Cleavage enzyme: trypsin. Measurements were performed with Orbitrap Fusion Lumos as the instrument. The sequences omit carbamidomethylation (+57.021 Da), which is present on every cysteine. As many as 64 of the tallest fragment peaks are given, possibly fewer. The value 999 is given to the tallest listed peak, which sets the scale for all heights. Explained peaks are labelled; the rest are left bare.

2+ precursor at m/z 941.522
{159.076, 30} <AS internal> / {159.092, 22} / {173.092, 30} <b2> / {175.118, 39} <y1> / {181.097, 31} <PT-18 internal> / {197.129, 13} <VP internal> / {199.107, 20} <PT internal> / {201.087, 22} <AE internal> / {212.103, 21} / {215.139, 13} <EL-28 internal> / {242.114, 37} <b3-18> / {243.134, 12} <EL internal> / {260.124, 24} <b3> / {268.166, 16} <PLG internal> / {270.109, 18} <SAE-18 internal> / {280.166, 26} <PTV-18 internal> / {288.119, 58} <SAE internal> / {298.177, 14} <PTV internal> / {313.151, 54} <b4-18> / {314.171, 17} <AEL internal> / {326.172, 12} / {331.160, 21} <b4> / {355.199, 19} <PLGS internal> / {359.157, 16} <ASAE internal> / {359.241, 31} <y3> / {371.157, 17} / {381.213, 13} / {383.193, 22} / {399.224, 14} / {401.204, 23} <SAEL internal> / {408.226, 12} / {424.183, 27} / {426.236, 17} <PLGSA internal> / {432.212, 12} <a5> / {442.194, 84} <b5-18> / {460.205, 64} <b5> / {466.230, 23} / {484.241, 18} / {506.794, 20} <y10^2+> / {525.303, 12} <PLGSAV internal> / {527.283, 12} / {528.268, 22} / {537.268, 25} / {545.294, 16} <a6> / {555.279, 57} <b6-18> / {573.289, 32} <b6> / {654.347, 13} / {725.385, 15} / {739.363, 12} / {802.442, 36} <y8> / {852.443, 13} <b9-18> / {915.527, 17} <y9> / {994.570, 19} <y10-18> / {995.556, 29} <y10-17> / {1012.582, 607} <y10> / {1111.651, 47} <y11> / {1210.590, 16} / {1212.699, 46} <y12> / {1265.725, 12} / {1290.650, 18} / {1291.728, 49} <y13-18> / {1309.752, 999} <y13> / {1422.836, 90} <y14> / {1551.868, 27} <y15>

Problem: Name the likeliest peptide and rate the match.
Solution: TASAELPTVPLGSAVEAIR (confident, 99%)

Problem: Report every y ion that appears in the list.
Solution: y1, y3, y8, y9, y10, y11, y12, y13, y14 and y15.

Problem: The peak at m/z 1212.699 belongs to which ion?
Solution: m/z 1212.699 is assigned as y12, that is, the last 12 residues (TVPLGSAVEAIR), charge 1+.

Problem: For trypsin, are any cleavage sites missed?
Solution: None were missed.

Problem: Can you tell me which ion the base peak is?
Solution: The annotation at m/z 1309.752 is y13, which stands for the last 13 residues (PTVPLGSAVEAIR), charge 1+.